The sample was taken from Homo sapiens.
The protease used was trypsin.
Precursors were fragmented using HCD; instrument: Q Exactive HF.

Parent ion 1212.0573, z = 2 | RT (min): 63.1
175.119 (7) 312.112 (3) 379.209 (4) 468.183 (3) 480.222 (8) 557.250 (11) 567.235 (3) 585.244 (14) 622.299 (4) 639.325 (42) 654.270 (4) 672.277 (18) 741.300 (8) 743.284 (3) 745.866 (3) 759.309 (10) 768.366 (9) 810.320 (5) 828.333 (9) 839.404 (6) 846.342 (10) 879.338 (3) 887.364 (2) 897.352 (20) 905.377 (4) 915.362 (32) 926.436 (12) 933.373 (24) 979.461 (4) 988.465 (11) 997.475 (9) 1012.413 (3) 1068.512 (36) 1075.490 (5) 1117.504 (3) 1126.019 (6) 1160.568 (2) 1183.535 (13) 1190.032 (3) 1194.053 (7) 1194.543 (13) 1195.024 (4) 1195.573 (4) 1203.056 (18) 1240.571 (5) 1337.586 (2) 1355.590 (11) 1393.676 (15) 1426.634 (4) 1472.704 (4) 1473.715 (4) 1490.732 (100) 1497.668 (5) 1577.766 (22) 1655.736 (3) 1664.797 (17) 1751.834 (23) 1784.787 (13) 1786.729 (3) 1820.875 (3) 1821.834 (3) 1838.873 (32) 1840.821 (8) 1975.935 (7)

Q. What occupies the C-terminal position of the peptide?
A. Arginine, i.e. R.

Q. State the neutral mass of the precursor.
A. 2422.100 Da, the result of (m/z minus 1.00728) times 2.

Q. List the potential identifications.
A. {"TATC(pam)HSSSSPPIDAASAEPYGFR": "highly likely"}

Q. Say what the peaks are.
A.
y14 1490.732
y5 639.325
y10 1068.512
b9-H2O 915.362
y18 1838.873
b9 933.373
y17 1751.834
y15 1577.766
precursor-H2O++ 1203.056
b6 672.277
y16 1664.797
y13 1393.676
b5 585.244
b18 1784.787
y11 1183.535
y8 926.436
b13 1355.590
y19++ 988.465
a5 557.250
b7 759.309
b8 846.342
b8-H2O 828.333
y6 768.366
y9 997.475
b7-H2O 741.300
y19 1975.935
y1 175.119
y7 839.404
y21++ 1126.019
b15 1497.668
b12 1240.571
y20++ 1075.490
b6-H2O 654.270
y9-H2O 979.461
y3 379.209
a9 905.377
y14-NH3 1473.715
y14-H2O 1472.704
y5-NH3 622.299
b14 1426.634
y14++ 745.866
internal C(pam)H 312.112
y18-H2O 1820.875
b5-H2O 567.235
y18-NH3 1821.834
b10-H2O 1012.413
y21-NH3++ 1117.504
b17 1655.736
b13-H2O 1337.586